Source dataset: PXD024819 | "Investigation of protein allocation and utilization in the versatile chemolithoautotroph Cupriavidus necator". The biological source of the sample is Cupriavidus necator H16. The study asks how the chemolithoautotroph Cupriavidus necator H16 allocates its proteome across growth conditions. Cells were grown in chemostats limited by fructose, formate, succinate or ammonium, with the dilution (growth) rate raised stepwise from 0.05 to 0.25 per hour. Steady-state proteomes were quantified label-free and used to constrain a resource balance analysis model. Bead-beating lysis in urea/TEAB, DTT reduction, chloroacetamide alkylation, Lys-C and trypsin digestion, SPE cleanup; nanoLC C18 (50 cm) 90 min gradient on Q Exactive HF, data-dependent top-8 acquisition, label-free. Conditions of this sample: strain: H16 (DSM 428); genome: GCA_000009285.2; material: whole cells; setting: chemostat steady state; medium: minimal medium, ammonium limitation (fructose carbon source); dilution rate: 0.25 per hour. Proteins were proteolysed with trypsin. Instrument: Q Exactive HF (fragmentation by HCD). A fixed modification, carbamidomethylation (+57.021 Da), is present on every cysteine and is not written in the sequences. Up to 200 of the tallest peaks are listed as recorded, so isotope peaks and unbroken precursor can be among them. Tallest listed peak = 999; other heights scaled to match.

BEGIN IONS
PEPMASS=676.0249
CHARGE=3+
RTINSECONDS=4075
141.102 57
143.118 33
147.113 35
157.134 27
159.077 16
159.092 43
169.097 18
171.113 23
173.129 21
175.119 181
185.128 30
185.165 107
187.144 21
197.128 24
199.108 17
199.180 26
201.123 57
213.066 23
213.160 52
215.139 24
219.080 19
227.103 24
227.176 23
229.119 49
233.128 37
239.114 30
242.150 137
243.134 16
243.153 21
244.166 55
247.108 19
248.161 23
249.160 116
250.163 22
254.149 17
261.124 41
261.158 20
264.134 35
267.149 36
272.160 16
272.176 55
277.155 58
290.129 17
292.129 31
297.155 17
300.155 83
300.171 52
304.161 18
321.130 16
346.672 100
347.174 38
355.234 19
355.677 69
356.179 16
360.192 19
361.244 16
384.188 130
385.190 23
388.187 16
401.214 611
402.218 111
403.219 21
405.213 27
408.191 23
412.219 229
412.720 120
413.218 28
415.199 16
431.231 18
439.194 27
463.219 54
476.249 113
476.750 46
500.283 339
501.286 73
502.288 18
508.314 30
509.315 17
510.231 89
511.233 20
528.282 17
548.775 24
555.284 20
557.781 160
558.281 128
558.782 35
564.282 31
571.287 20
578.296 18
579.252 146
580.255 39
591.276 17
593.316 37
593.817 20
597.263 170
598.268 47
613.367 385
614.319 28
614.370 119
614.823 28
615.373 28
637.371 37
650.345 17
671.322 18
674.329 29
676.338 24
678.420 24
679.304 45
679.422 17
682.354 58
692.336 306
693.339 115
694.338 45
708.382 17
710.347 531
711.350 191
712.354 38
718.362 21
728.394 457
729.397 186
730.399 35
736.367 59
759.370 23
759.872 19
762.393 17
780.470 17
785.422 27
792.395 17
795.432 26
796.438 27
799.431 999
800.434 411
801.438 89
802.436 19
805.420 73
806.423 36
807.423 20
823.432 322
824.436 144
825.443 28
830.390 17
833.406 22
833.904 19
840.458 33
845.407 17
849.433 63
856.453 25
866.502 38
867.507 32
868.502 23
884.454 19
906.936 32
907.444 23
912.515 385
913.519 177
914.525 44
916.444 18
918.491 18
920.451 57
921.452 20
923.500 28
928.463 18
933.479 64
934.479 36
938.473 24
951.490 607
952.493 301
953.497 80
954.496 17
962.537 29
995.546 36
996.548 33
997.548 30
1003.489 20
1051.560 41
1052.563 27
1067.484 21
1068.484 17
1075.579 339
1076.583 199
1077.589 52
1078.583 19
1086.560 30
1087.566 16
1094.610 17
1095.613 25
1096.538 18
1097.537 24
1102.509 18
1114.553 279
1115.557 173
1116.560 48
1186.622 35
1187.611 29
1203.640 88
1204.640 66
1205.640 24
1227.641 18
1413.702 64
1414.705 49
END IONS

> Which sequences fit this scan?
HTEAASLLQYIADLVPER [secure]

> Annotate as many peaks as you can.
y7 799.431, y3 401.214, b9 951.490, b7 710.347, y6 728.394, y7 isotope 800.434, y5 613.367, y8 912.515, y4 500.283, y9 1075.579, b8 823.432, b7-H2O 692.336, b9 isotope 952.493, b10 1114.553, b8(2+) 412.219, y9 isotope 1076.583, b7 isotope 711.350, y6 isotope 729.397, y1 175.119, y8 isotope 913.519, b10 isotope 1115.557, b6 597.263, b10(2+) 557.781, b6-H2O 579.252, b8 isotope 824.436, int(LQ) 242.150, y3-NH3 384.188, b10(2+) isotope 558.281, b8(2+) isotope 412.720, y5 isotope 614.370, int(YI-CO) 249.160, b7-H2O isotope 693.339, b9(2+) 476.249, y3 isotope 402.218, int(LV-CO) 185.165, b7-H2O(2+) 346.672, y7 2nd isotope 801.438, b5 510.231, y10 1203.640, int(IAD) 300.155, b9 2nd isotope 953.497, b8-H2O 805.420, y4 isotope 501.286, b7(2+) 355.677, y10 isotope 1204.640, b13 1413.702, b9-H2O 933.479, int(YI) 277.155, a7 682.354, int(SL) 201.123, int(YIAD) 463.219, y9 2nd isotope 1077.589, int(LV) 213.160, b13 isotope 1414.705, int(DL) 229.119, b10 2nd isotope 1116.560, b6 isotope 598.268, b9(2+) isotope 476.750, b7-H2O 2nd isotope 694.338, y8 2nd isotope 914.525, b6-H2O isotope 580.255, b7-H2O(2+) isotope 347.174, b7 2nd isotope 712.354, y10-H2O(2+) 593.316, b9-H2O isotope 934.479, b8-H2O isotope 806.423, b10(2+) 2nd isotope 558.782, y6 2nd isotope 730.399, int(QY-CO) 264.134, int(QY) 292.129, b2 239.114, int(IA) 185.128, a10 1086.560, b11(2+) 614.319, b8 2nd isotope 825.443, b11(2+) isotope 614.823, y5 2nd isotope 615.373, a9 923.500, b8(2+) 2nd isotope 413.218, int(IA-CO) 157.134, b4 439.194, int(LQY) 405.213, a8 isotope 796.438, int(LL-CO) 199.180, a8 795.432, b10-H2O isotope 1097.537, b10-H2O(2+) 548.775, int(VP) 197.128, int(PE) 227.103, y10 2nd isotope 1205.640, y3-NH3 isotope 385.190, int(LL) 227.176, int(YI-CO) isotope 250.163, int(LQ) isotope 243.153, int(SL-CO) 173.129, y3 2nd isotope 403.219, b8-H2O 2nd isotope 807.423, b5 isotope 511.233, y10-H2O(2+) isotope 593.817, y9 3rd isotope 1078.583, int(LLQ) 355.234, y7 3rd isotope 802.436, y4 2nd isotope 502.288, b10-H2O 1096.538, b11 1227.641, y2 304.161, y11-NH3(2+) 650.345, int(PE-CO) 199.108, b6-H2O(2+) 290.129, int(ASL-H2O) 254.149, b9 3rd isotope 954.496, b7(2+) isotope 356.179, int(AS) 159.077, int(ASL) 272.160, a10 isotope 1087.566